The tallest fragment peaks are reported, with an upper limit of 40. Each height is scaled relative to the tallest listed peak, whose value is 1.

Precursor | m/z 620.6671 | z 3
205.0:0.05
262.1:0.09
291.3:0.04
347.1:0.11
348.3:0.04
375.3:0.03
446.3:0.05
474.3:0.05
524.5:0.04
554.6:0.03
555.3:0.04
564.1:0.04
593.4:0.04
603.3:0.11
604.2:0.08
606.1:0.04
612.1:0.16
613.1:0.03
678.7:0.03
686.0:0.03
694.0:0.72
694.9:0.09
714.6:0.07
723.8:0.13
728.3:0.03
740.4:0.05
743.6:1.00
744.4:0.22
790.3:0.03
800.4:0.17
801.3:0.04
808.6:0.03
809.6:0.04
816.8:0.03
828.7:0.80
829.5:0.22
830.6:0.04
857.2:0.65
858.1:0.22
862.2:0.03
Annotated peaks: 291.3 -> y2 | 612.1 -> y11^2 | 694.0 -> y12^2 | 743.6 -> y13^2 | 800.4 -> y14^2 | 828.7 -> y15^2 | 857.2 -> y16^2 | 205.0 -> b2 | 262.1 -> b3 | 375.3 -> b4 | 474.3 -> b5 | 603.3 -> y11-H2O^2 | 347.1 -> a4
Candidate: FGGLVYDTLGFNAVDK[Label:13C(6)15N(2)]K[Label:13C(6)15N(2)]
ID confidence: 99%
Chemical formula: C74[13C]12H130N16[15N]4O25 | Monoisotopic mass: 1858.9800 Da | Matched intensity: 70% | Bonds covered: 7 of 16 | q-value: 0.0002 | Source protein: Ferrichrome ABC transporter lipoprotein (NWMN_0705, A0A0H3KF36) | Observed mass: 1858.979 Da

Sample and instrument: Biological source: Staphylococcus aureus subsp. aureus str. Newman. The proteins had been digested by trypsin. How were the ions fragmented? By CID. Expect fragment mass errors of up to 0.5 m/z.